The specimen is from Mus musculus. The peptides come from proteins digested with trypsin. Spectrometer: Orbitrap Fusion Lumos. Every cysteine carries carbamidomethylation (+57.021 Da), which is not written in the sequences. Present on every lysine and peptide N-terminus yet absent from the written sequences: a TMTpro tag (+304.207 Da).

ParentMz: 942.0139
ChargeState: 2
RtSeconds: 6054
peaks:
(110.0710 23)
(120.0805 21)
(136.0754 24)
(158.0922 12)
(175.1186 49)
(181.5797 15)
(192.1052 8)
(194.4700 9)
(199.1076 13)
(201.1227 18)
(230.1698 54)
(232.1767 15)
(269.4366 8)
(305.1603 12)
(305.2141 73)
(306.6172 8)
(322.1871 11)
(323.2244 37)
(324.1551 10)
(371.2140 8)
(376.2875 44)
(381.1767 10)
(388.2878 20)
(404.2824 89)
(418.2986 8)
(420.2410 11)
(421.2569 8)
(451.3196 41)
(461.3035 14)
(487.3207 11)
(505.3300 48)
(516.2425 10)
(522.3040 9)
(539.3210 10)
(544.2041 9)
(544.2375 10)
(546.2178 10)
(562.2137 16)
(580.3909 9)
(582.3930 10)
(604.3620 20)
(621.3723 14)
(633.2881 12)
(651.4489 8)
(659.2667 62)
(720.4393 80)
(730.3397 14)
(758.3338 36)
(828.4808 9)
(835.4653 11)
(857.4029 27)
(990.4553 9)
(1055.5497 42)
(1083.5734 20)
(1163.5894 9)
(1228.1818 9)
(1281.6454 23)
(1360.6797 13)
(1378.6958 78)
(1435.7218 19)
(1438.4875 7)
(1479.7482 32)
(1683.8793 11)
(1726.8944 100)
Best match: VTPPEGYDVVTVFR (prob. 0.99)
Mods: only the fixed ones
Formula: C81[13C]7H136N18[15N]2O25
Theoretical neutral mass: 1882.0161 Da
Error: -1.5 ppm
Intensity explained: 58%
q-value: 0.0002
Species: Mus musculus
Peak labels: y(1) = 175.1186, y(2) = 322.1871, y(3) = 421.2569, y(4) = 522.3040, y(5) = 621.3723, y(6) = 720.4393, y(7) = 835.4653, y(9) = 1055.5497, y(11) = 1281.6454, y(12) = 1378.6958, y(13) = 1479.7482, b(1) = 404.2824, b(2) = 505.3300, b(5) = 828.4808, b(8) = 1163.5894, y(1)-NH3 = 158.0922, y(2)-NH3 = 305.1603, y(12)-H2O = 1360.6797, b(2)-H2O = 487.3207, a(1) = 376.2875, int(TP) = 199.1076, int(VT) = 201.1227, int(PPE) = 324.1551, int(PPEG) = 381.1767, int(PPEGY) = 544.2375, int(PEGYD) = 562.2137, int(PPEGYD) = 659.2667, F immonium = 120.0805, Y immonium = 136.0754, intact tag = 305.2141